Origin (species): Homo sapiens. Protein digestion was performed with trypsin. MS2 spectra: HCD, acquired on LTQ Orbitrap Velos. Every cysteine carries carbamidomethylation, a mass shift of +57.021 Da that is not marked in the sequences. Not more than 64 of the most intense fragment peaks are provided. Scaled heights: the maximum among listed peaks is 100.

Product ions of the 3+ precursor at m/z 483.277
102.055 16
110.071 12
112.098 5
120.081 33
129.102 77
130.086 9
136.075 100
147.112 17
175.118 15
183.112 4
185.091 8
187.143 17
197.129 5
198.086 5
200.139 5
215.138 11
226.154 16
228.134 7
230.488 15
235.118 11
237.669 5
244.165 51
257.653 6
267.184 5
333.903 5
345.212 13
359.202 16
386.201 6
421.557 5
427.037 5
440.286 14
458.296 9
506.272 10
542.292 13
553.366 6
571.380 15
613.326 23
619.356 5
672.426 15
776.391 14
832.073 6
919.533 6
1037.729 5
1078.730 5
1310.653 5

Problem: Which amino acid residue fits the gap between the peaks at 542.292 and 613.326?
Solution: With a residue mass of 71.037, alanine (A) matches the gap of 71.034.

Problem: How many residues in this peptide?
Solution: 14 residues long.

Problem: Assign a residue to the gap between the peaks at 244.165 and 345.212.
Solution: Taking the difference yields 101.047, in agreement with threonine (T), residue mass 101.048.

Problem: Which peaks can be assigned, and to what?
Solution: 147.112 y1 +K | 244.165 y2 +P | 345.212 y3 +T | 458.296 y4 +L | 571.380 y5 +L | 672.426 y6 +T | 386.201 b4 | 542.292 b6 +GV | 613.326 b7 +A | 776.391 b8 +Y | 129.102 y1-18 | 130.086 y1-17 | 226.154 y2-18 | 440.286 y4-18 | 553.366 y5-18 | 185.091 b4-17^2+ | 187.143 int. TL-28 | 197.129 int. TL-18 | 215.138 int. TL | 228.134 int. GVA | 102.055 immonium E | 136.075 immonium Y

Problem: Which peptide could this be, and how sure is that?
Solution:
1) AGEKGVAYTLLTPK (99%)

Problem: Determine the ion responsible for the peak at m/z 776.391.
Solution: The m/z 776.391 peak is b8, meaning the first 8 residues (AGEKGVAY), charge 1+.

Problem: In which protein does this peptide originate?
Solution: ATP-dependent RNA helicase DDX42 (DDX42, Q86XP3), residues 592 to 605.

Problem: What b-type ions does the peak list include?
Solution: b4, b6, b7 and b8.